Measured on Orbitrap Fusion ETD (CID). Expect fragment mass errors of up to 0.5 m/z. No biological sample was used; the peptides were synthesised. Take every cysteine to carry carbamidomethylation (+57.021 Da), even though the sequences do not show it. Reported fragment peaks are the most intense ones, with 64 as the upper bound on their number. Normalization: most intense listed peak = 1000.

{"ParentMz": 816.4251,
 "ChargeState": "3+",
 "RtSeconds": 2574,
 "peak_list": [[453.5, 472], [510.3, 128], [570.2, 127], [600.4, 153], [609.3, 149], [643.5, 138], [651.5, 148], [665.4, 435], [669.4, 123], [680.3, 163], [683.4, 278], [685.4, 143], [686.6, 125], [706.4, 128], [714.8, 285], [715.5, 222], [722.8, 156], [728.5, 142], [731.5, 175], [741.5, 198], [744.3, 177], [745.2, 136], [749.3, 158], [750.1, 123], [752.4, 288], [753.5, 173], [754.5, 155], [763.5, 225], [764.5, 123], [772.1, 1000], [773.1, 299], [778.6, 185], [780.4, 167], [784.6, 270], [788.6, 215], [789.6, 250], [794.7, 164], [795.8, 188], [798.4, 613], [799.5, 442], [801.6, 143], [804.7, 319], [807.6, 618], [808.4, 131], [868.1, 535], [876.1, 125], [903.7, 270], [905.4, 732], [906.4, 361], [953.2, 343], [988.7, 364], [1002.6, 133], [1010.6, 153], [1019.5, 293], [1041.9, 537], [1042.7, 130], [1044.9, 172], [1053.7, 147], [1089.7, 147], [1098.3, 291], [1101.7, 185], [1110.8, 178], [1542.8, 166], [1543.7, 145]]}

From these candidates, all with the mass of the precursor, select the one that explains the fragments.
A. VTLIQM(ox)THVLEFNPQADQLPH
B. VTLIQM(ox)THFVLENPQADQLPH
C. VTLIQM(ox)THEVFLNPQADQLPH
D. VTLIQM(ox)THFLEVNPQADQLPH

Option D.

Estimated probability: 90%
Annotated peaks:
453.5: y8²⁺
510.3: y9²⁺
609.3: y5
665.4: b11²⁺
680.3: y6
685.4: b6-NH3
714.8: b12²⁺
772.1: b13²⁺
905.4: y8
906.4: y8+i
1019.5: y9
1041.9: b18²⁺
1098.3: b19²⁺
1542.8: b13
1543.7: b13+i